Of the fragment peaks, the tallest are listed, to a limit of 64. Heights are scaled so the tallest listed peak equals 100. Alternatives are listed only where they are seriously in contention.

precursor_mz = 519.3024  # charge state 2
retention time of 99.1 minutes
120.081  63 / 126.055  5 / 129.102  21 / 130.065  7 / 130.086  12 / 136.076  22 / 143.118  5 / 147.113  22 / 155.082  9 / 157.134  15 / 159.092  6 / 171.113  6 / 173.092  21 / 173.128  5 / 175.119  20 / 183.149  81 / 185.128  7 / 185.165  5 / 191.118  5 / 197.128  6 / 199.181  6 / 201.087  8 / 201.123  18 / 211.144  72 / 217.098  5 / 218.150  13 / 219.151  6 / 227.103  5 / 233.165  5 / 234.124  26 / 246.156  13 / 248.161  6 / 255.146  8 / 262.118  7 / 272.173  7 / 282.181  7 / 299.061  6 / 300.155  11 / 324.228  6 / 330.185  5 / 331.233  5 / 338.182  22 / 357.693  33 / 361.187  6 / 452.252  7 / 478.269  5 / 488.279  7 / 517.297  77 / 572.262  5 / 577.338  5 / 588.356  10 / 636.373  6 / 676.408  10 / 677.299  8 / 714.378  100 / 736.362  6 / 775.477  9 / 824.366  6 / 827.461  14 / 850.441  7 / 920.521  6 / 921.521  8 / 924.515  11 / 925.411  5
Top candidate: IPIPELEAR
ID confidence: confident, 99%
Mods: none
Formula: C47H80N12O14
Calculated monoisotopic mass: 1036.5917 Da
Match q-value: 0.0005
Taxon: Homo sapiens
Neutral mass: 1036.590 Da
Residues whose order the peaks leave open: P4-E5, L6-E7
Interpreted peaks:
y1 175.119
a2 183.149
b2 211.144
y2 246.156
b3 324.228
y6++ 357.693
y4 488.279
y6 714.378
y7 827.461
y8 924.515

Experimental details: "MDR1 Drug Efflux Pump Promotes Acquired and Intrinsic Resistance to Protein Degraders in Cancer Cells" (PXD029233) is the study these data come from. Species: Homo sapiens. Sample details: strain: SUM159; material: cancer cells; resistance: MZ1-resistant; extract: total proteome. Protein cleavage by trypsin. How were the ions fragmented? By HCD.